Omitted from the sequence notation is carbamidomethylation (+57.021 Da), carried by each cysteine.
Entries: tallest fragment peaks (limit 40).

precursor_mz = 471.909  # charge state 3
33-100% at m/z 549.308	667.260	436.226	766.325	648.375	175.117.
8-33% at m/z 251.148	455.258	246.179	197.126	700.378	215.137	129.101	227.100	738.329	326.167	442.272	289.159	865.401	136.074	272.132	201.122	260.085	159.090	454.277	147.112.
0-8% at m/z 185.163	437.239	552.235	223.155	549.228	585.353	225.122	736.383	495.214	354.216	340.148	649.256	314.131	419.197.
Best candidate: HLEDGDVVLFNR
Reliability: 0.99
Modified residues: none | Chemical formula: C62H96N18O20 | Share of listed intensity explained: 65% | Bond coverage: 9 of 11 | From protein: DNA-directed RNA polymerase III subunit RPC1 (RPO31, P04051) | Protein positions: 465-476 | Neutral mass: 1412.705 Da | Order not shown by the fragments: H1-L2, E3-D4
Ion assignments: 175.117 is y1 | 223.155 is a2 | 251.148 is b2 | 272.132 is y2-NH3 | 289.159 is y2 | 419.197 is y3-NH3 | 436.226 is y3 | 495.214 is b4 | 549.308 is y4 | 552.235 is b5 | 648.375 is y5 | 649.256 is b6-H2O | 667.260 is b6 | 738.329 is a7 | 766.325 is b7 | 865.401 is b8

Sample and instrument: Taxon: Saccharomyces cerevisiae. Conditions of this sample: method: Orbitrap Fusion Lumos, C-terminal FLAG tag dataset. Peptides were generated by digestion with trypsin.